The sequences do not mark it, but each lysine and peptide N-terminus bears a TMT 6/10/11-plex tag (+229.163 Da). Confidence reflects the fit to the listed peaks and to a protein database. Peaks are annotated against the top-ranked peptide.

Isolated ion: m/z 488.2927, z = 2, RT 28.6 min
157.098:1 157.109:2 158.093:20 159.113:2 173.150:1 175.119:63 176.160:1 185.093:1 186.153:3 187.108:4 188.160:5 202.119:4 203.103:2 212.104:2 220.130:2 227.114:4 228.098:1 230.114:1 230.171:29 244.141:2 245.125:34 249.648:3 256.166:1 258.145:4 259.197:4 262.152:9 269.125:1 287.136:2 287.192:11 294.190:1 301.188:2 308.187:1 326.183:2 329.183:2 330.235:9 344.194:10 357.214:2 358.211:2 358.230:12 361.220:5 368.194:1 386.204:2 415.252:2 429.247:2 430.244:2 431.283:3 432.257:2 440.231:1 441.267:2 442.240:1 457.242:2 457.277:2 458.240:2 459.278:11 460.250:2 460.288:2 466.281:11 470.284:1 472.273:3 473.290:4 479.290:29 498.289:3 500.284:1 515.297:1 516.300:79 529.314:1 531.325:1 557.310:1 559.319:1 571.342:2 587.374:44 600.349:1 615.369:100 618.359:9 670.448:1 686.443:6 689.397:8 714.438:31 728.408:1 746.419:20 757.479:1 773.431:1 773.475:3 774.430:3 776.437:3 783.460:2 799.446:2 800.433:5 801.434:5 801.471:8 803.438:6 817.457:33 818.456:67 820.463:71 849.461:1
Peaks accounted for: int(GV) 157.10 | y(1)-H2O 157.11 | y(1)-NH3 158.09 | int(VS-CO) 159.11 | y(1) 175.12 | int(VS) 187.11 | int(ATG-H2O) 212.10 | int(ATG) 230.11 | cleaved tag 230.17 | y(2)-H2O 244.14 | y(2)-NH3 245.13 | int(GVV) 256.17 | int(TGV) 258.15 | a(1) 259.20 | y(2) 262.15 | b(1) 287.19 | int(ATGV) 329.18 | a(2) 330.24 | y(3)-NH3 344.19 | int(TGVV) 357.21 | b(2) 358.23 | y(3) 361.22 | a(3) 431.28 | b(3)-H2O 441.27 | b(3) 459.28 | y(4) 460.29 | precursor-H2O++ 479.29 | b(4)-H2O 498.29 | y(5)-NH3 500.28 | b(4) 516.30 | a(5) 587.37 | y(6)-H2O 600.35 | b(5) 615.37 | y(6) 618.36 | a(6) 686.44 | y(7) 689.40 | b(6) 714.44 | a(7) 773.48 | b(7)-H2O 783.46 | b(7) 801.47
Candidate: GATGVVSR (0.99)
Calculated mass: 974.5712 Da
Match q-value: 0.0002
Protein: ATPase family AAA domain-containing protein 3A homolog (bor, Q9VEX6)
Position in protein: 272-279
Measured neutral mass: 974.571 Da
Order taken from the database: none

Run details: Sampled organism(s): Drosophila melanogaster. Recorded for this sample: run type: fraction series; strain: w1118; material: thorax (skeletal muscle), male; mixed conditions: age 1 week and 8 weeks; fraction: 12. Proteolytic enzyme: trypsin. The fragmentation method was HCD, and the measurements were made on Orbitrap Fusion.